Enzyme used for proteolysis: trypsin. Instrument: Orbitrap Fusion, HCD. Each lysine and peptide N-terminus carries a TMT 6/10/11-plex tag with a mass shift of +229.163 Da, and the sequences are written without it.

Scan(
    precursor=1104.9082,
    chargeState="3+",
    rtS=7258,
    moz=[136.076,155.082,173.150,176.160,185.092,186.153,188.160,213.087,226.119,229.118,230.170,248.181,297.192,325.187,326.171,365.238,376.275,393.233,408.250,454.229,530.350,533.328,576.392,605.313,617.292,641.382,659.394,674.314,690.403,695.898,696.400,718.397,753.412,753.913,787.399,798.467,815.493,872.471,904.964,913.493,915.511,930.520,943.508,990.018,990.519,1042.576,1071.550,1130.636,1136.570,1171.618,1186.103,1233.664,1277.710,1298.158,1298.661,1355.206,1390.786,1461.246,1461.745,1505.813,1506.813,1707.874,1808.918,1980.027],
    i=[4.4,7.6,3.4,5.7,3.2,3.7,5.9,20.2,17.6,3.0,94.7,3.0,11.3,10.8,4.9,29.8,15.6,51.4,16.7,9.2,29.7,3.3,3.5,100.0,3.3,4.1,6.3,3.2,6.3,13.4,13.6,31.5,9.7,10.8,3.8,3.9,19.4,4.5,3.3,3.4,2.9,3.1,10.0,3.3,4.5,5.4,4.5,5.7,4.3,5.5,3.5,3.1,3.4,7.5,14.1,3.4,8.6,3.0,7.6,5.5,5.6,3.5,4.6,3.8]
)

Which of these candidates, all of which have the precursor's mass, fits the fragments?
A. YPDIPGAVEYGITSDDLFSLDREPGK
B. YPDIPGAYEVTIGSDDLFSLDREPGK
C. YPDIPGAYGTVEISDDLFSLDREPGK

YPDIPGAVEYGITSDDLFSLDREPGK, option A.

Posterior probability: 99%
Fragment assignments: 136.076 -> immonium Y, 155.082 -> internal PG, 185.092 -> internal PD-CO, 213.087 -> internal PD, 226.119 -> internal PGA, 229.118 -> internal DI, 230.170 -> cleaved tag, 325.187 -> internal PGAV, 326.171 -> internal PDI, 365.238 -> a1, 376.275 -> y1, 393.233 -> b1, 408.250 -> y5²⁺, 454.229 -> internal PGAVE, 530.350 -> y3, 605.313 -> b3, 617.292 -> internal PGAVEY, 641.382 -> y4-H2O, 659.394 -> y4, 690.403 -> a4, 695.898 -> y10²⁺, 696.400 -> y10²⁺ isotope, 718.397 -> b4, 753.412 -> y11²⁺, 753.913 -> y11²⁺ isotope, 798.467 -> y5-NH3, 815.493 -> y5, 872.471 -> b6, 904.964 -> y14²⁺, 913.493 -> y6-NH3, 915.511 -> a7, 930.520 -> y6, 943.508 -> b7, 990.018 -> y16²⁺, 990.519 -> y16²⁺ isotope, 1042.576 -> b8, 1071.550 -> y17²⁺, 1130.636 -> y8, 1171.618 -> b9, 1277.710 -> y9, 1298.158 -> y22²⁺, 1298.661 -> y22²⁺ isotope, 1390.786 -> y10, 1505.813 -> y11, 1506.813 -> y11 isotope, 1707.874 -> y13, 1808.918 -> y14